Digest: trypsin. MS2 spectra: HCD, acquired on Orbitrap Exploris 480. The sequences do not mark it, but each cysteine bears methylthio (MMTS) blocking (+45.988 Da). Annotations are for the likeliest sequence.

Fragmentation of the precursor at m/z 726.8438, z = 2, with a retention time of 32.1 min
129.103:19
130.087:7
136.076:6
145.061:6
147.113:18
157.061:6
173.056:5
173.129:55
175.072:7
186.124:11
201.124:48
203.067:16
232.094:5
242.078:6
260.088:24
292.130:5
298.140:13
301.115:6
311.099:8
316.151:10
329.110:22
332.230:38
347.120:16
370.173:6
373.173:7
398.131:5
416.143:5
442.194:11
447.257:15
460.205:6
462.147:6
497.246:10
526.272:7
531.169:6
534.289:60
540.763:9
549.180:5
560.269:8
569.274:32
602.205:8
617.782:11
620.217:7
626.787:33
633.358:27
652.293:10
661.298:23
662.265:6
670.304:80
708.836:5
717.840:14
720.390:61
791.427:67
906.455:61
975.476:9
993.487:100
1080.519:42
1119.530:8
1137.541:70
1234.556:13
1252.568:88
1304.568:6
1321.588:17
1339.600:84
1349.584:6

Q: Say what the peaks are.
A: y1 at 147.113; y3 at 332.230; y4 at 447.257; y5 at 534.289; y6 at 633.358; y7 at 720.390; y8 at 791.427; y9 at 906.455; y10 at 993.487; y10^2+ at 497.246; y11 at 1080.519; y11^2+ at 540.763; y12 at 1137.541; y12^2+ at 569.274; y13 at 1252.568; y13^2+ at 626.787; y14 at 1339.600; y14^2+ at 670.304; b2 at 201.124; b3 at 316.151; b4 at 373.173; b5 at 460.205; b7 at 662.265; y1-H2O at 129.103; y1-NH3 at 130.087; y10-H2O at 975.476; y12-H2O at 1119.530; y12-H2O^2+ at 560.269; y13-H2O at 1234.556; y13-H2O^2+ at 617.782; y14-H2O at 1321.588; y14-H2O^2+ at 661.298; b3-H2O at 298.140; b5-H2O at 442.194; a2 at 173.129; prec-H2O^2+ at 717.840; internal-GS at 145.061; internal-SS-H2O at 157.061; internal-DG at 173.056; internal-SS at 175.072; internal-GK at 186.124; internal-SD at 203.067; internal-GSS at 232.094; internal-SDG-H2O at 242.078; internal-SDG at 260.088; internal-SDGS at 347.120

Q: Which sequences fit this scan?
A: {"ISDGSSDASVSDGKK": "99%"}

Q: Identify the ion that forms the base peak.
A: That's y10 at m/z 993.487, in other words the last 10 residues (SDASVSDGKK), charge 1+.